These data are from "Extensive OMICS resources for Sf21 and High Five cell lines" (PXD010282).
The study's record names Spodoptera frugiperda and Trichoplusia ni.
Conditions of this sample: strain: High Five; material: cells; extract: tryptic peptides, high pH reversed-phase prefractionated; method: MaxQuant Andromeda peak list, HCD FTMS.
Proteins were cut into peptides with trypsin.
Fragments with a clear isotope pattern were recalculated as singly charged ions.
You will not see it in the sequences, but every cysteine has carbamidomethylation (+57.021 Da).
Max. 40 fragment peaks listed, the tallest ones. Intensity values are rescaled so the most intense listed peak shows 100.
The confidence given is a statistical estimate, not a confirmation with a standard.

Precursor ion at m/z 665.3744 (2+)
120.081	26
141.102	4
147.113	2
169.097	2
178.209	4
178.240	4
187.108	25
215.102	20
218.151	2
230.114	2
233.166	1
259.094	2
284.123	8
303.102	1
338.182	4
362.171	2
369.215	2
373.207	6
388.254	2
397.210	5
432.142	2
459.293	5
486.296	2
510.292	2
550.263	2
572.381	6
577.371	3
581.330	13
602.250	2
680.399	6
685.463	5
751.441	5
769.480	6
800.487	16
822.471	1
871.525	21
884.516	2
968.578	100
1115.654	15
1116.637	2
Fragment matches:
y1	147.11
y2	218.15
y4	388.25
y5	459.29
y6	572.38
y7	685.46
y8	800.49
y9	871.53
y10	968.58
y11	1115.65
b2	215.10
b3	362.17
a2	187.11
internal-PA-CO	141.10
internal-PA	169.10
internal-PAD	284.12
internal-PADL	397.21
internal-PADLL	510.29
internal-PADLLA	581.33
imm. F	120.08
Ranked matches: {"DVFPADLLAVAAK": "99%"}
Modified residues: none
Formula: C62H100N14O18
Precursor error: +0.2 ppm
Explained intensity: 82%
Bonds covered: 10 of 12
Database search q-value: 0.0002
Organism: Trichoplusia ni
Order not fixed by the main ion series: D1-V2, V10-A11